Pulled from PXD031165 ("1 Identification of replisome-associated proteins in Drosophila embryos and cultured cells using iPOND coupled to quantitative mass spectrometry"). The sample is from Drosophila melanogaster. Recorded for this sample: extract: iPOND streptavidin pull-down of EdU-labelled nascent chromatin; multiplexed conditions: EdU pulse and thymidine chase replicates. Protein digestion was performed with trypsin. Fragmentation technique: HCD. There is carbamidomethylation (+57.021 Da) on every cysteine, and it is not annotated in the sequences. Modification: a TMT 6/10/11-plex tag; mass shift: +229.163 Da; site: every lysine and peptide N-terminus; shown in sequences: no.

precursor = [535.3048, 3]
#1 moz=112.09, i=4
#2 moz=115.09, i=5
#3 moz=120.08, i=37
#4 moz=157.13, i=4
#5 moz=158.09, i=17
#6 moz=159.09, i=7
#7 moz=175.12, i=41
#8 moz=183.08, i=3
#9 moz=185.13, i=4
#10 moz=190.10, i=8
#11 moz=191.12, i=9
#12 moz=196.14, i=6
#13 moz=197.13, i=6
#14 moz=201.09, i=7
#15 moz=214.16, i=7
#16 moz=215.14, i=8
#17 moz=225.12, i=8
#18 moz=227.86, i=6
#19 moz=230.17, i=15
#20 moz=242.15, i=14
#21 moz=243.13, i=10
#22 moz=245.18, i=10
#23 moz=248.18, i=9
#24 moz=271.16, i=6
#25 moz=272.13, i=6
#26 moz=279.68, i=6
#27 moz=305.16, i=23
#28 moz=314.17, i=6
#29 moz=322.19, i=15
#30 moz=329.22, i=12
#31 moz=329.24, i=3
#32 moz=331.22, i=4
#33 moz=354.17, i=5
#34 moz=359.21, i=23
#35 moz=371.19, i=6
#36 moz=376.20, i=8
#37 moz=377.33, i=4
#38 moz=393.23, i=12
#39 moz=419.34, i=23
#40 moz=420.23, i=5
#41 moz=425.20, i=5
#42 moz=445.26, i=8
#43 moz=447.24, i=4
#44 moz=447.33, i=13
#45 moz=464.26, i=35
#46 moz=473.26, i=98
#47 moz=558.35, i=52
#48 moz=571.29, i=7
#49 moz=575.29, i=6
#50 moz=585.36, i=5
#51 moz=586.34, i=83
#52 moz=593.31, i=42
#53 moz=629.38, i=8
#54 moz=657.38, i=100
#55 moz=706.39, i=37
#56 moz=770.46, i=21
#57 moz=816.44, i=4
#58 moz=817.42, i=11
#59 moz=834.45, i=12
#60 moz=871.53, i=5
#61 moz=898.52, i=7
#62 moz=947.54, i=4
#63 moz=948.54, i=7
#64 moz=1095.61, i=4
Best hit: ENIALQLEAAFR
Conf.: 99%
Chemical formula: C69[13C]4H119N18[15N]O21 | Mass error: -0.4 ppm | Explained intensity: 82% | Bonds covered: 11 of 11 | Organism: Drosophila melanogaster | Measured neutral mass: 1602.893 Da | Order not shown by the fragments: none
Fragment ions: imm R-NH3 (112.09), imm F (120.08), int(IA-CO) (157.13), y1-NH3 (158.09), y1 (175.12), int(EA-H2O) (183.08), int(IA) (185.13), int(EA) (201.09), int(LQ-CO) (214.16), int(LE-CO) (215.14), int(LE-H2O) (225.12), intact tag (230.17), int(LQ) (242.15), int(LE) (243.13), int(EAA) (272.13), y2-NH3 (305.16), int(LEA) (314.17), y2 (322.19), a1 (331.22), b1 (359.21), int(QLE) (371.19), y3-NH3 (376.20), y3 (393.23), a2 (445.26), y4-NH3 (447.24), y4 (464.26), b2 (473.26), a3 (558.35), y5-H2O (575.29), b3 (586.34), y5 (593.31), a4 (629.38), b4 (657.38), y6 (706.39), b5 (770.46), y7-H2O (816.44), y7-NH3 (817.42), y7 (834.45), b6 (898.52), y8 (947.54)